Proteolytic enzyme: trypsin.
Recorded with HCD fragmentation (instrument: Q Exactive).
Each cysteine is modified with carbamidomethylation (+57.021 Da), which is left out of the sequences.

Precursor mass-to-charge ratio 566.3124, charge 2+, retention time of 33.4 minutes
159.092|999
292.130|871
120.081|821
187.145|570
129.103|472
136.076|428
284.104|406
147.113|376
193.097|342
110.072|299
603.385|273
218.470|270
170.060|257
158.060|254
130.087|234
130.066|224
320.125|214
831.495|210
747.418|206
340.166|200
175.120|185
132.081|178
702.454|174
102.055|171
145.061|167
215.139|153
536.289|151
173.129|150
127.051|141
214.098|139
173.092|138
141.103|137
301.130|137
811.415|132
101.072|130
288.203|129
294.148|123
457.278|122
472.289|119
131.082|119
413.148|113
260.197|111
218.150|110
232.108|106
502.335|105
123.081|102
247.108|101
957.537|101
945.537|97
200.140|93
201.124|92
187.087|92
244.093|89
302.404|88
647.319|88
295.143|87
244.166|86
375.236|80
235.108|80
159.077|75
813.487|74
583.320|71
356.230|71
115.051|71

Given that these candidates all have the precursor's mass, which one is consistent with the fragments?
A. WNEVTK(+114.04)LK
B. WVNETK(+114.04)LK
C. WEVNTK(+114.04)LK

The answer is A. Matched ions (b and y): 8 for A, 5 for B and 5 for C.

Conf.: 0.99
Peak annotations: 102.055 imm E, 129.103 y1-H2O, 130.087 y1-NH3, 147.113 y1, 159.092 imm W, 260.197 y2, 284.104 b2-NH3, 301.130 b2, 413.148 b3-NH3, 457.278 internal TK(+114.04)L, 502.335 y3, 603.385 y4, 702.454 y5, 813.487 y6-H2O, 831.495 y6, 945.537 y7